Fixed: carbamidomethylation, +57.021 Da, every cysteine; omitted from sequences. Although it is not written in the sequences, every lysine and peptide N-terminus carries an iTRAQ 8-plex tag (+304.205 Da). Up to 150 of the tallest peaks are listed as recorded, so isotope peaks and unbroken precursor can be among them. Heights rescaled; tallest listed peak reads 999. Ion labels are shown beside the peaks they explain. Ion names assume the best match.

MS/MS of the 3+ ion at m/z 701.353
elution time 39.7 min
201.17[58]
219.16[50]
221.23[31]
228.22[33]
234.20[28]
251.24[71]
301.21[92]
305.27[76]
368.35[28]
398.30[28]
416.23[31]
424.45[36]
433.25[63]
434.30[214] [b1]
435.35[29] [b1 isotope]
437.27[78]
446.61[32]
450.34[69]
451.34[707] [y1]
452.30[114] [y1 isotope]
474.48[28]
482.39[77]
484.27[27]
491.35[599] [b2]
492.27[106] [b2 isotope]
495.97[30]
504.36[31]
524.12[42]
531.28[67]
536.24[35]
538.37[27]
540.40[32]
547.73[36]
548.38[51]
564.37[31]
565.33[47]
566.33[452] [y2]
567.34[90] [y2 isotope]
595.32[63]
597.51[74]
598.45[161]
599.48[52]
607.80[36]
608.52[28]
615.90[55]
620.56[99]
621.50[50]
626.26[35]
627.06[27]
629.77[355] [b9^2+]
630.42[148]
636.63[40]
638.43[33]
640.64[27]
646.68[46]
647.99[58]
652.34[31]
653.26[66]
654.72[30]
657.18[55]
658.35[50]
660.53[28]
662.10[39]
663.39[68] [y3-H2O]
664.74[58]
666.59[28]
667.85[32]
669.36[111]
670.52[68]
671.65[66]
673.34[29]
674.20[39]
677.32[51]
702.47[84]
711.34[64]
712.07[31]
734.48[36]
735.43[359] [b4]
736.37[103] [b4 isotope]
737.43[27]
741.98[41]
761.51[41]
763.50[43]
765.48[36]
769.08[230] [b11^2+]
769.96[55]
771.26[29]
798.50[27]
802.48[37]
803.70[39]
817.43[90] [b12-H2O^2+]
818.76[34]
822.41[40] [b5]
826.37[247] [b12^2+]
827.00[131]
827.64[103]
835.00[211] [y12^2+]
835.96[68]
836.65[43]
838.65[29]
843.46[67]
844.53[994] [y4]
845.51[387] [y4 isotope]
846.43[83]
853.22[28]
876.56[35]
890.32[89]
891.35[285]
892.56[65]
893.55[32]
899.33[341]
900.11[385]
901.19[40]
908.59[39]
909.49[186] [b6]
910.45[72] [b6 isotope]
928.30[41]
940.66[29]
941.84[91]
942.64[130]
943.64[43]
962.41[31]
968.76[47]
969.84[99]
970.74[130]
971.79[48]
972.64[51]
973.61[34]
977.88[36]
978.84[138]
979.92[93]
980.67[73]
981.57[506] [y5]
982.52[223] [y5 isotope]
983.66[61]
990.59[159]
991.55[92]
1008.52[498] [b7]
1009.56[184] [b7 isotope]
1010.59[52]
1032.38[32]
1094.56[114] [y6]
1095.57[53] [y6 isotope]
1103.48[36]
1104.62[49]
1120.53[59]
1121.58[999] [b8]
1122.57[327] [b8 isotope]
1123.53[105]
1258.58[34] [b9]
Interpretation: EGEDSSVIHYDDK [firm]
Modified residues: only the fixed ones; Elemental formula: C76[13C]14H140N22[15N]2O33; Bond coverage: 10 of 12; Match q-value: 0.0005; Precursor neutral mass: 2101.037 Da; Residues the ladder does not order: E3-D4, Y10-D11

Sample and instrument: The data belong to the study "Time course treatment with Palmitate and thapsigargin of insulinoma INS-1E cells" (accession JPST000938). The sample material stems from Rattus rattus. The sample: material: INS-1E insulinoma cells; strain: INS-1E. The proteins had been digested by trypsin. Recorded with CID fragmentation (instrument: LTQ Orbitrap Velos). MS2 resolution: low (0.5 m/z tolerance).